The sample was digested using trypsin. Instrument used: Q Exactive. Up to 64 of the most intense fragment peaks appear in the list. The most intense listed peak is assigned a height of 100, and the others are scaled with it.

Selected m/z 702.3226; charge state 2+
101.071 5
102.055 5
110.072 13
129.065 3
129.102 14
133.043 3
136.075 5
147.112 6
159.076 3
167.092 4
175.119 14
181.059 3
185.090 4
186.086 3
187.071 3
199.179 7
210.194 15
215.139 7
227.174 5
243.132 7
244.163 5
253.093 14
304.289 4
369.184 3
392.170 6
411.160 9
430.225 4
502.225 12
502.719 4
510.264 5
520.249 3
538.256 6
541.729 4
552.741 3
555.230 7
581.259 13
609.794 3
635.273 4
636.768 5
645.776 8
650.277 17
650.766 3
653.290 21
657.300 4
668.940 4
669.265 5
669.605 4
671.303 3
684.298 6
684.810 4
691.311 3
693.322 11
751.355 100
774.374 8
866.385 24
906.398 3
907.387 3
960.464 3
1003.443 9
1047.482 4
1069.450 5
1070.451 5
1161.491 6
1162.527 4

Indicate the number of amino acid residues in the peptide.
Residues: 12.

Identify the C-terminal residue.
Arginine, written R.

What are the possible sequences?
#1 LEGTHDPVYGC(cam)R (0.99)

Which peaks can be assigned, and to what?
imm(E): 102.055
imm(H): 110.072
imm(C(cam)): 133.043
imm(Y): 136.075
internal GT: 159.076
y_1: 175.119
internal EG: 187.071
a_2: 215.139
b_2: 243.132
internal HD: 253.093
y_3: 392.170
internal GTHD: 411.160
y_8²⁺: 502.225
a_5: 510.264
b_5-H2O: 520.249
b_5: 538.256
y_9²⁺: 552.741
y_4: 555.230
y_10²⁺: 581.259
b_6-H2O: 635.273
y_11-H2O²⁺: 636.768
y_11²⁺: 645.776
b_6: 653.290
p-H2O²⁺: 693.322
y_6: 751.355
y_7: 866.385
y_8: 1003.443
y_10: 1161.491

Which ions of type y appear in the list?
y1, y3, y4, y6, y7, y8, y9, y10 and y11.

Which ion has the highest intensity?
The ion y_6 accounts for m/z 751.355: the last 6 residues (PVYGCR), charge 1+.

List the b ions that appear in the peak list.
b2, b5 and b6.

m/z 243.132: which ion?
You are looking at b_2 at m/z 243.132, which corresponds to the first 2 residues (LE), charge 1+.